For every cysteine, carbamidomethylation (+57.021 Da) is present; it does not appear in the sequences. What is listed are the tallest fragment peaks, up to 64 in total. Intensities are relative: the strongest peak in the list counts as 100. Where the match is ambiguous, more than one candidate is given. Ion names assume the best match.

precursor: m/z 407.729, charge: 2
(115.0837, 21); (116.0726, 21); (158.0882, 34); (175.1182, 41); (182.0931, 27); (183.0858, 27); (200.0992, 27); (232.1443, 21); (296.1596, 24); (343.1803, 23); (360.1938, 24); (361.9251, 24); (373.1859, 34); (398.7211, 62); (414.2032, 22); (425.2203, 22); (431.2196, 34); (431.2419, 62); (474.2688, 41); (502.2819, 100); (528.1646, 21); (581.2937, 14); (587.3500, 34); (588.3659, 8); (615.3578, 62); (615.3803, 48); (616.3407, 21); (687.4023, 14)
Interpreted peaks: 175.1182 y1, 182.0931 b2-H2O, 200.0992 b2, 232.1443 y2, 296.1596 b3-NH3, 360.1938 y3, 398.7211 precursor-H2O++, 414.2032 y4-NH3, 431.2419 y4, 502.2819 y5, 615.3578 y6
Putative peptide: QALAAQGR (near certain, 99%)
Formula: C33H59N13O11
Calculated monoisotopic mass: 813.4457 Da
Matched intensity: 52%
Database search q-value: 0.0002
Observed mass: 813.443 Da

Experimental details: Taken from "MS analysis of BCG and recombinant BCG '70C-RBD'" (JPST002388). Experimental condition: organism: Mycobacterium bovis BCG; medium: Sauton medium; extract: SDS-PAGE gel band, in-gel trypsin digest. Cleaved with trypsin. Acquisition was done on TripleTOF 5600.